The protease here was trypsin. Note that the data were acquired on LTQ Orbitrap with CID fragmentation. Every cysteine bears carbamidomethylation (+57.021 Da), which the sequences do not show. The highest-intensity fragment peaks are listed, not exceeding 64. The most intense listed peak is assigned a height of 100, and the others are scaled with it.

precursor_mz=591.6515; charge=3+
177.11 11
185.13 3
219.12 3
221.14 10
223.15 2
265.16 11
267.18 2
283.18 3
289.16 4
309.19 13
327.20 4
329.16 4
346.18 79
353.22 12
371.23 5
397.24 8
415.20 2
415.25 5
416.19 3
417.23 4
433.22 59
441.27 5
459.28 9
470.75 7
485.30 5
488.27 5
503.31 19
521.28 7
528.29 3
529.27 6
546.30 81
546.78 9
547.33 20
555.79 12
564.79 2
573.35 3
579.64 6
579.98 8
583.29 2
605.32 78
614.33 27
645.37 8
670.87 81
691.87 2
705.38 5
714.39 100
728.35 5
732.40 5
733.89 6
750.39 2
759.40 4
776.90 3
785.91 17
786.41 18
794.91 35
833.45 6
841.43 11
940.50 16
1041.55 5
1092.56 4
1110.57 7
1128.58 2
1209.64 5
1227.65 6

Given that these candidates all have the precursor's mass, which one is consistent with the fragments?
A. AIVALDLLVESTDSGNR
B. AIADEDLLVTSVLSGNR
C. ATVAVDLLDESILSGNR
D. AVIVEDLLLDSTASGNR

B, i.e. AIADEDLLVTSVLSGNR.

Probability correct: 99%
Peak labels:
y7-H2O	714.39
y5	546.30
y3	346.18
y4	433.22
y15^2	794.91
y15-NH3^2	786.41
y15-H2O^2	785.91
b9	940.50
b8	841.43
y6	645.37
b11-H2O	1110.57
y8	833.45
y5-NH3	529.27
b12	1227.65
b12-H2O	1209.64
int(DLLV)	441.27
y7	732.40
b10	1041.55
b7	728.35
y3-NH3	329.16
y8^2	417.23
y2	289.16
y14^2	759.40
y5-H2O	528.29
y4-NH3	416.19
b2	185.13
b11	1128.58
y4-H2O	415.20
y14-H2O^2	750.39